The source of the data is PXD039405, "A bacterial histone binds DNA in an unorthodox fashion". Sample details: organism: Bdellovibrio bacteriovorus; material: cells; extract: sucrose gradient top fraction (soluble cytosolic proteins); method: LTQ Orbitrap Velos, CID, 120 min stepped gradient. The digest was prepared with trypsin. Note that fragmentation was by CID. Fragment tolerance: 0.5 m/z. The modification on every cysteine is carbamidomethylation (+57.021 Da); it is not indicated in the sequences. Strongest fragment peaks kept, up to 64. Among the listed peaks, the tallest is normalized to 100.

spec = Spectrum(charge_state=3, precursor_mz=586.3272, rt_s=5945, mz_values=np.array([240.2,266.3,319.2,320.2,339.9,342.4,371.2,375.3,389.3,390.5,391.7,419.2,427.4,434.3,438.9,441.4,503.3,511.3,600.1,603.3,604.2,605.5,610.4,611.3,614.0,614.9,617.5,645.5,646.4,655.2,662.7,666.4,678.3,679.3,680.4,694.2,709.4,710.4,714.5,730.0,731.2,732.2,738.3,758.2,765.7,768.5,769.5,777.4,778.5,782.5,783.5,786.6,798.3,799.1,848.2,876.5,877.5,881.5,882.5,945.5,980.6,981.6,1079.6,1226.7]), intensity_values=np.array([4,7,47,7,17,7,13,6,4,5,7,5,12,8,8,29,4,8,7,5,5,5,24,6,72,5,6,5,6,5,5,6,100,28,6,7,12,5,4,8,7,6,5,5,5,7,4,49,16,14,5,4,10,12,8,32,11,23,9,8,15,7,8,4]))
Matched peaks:
mz,ion
319.2,y3+ +SGR
434.3,y4+ +D
266.3,y5++ +P
678.3,y6+ +F
339.9,y6++
777.4,y7+ +V
389.3,y7++
876.5,y8+ +V
438.9,y8++
645.5,y12++
371.2,b3+ +IEK
782.5,b7+
881.5,b8+ +V
441.4,b8++
980.6,b9+ +V
1079.6,b10+ +V
1226.7,b11+ +F
614.0,b11++
679.3,y6+ isotope
778.5,y7+ isotope
783.5,b7+ isotope
877.5,y8+ isotope
882.5,b8+ isotope
981.6,b9+ isotope
First choice: IEKPSNIVVVFPDSGR
Estimated confidence: very strong, 99%
Modifications: none
Chemical formula: C79H129N21O24
Mass error: +4.5 ppm
Protein: Cystathionine beta-synthase (Bd3796, Q6MGX3)
Location: 291-306
Protein's organism: Bdellovibrio bacteriovorus
Observed mass: 1755.960 Da
Residues whose order the peaks leave open: I1-K3, S5-I7, S14-R16